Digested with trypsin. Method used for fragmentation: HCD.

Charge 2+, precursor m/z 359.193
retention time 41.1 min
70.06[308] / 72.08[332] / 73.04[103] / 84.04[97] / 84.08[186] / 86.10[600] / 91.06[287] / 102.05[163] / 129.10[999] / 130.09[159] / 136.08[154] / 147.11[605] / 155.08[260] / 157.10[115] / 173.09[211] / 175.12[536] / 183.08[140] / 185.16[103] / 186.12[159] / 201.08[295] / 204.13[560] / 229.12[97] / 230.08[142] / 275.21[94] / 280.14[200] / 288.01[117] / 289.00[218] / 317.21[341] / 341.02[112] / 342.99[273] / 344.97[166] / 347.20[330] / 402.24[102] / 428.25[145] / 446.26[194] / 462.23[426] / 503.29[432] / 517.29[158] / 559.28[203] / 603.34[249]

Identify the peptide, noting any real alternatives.
  EAAELGK: 98%

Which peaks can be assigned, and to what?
{"immonium E-H2O": 84.04, "immonium K-NH3": 84.08, "immonium L/I": 86.10, "a1": 102.05, "y1-H2O": 129.10, "y1-NH3": 130.09, "y1": 147.11, "a2": 173.09, "b2-H2O": 183.08, "b2": 201.08, "y2": 204.13, "y3": 317.21, "y4": 446.26, "y5": 517.29}

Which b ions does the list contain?
b2.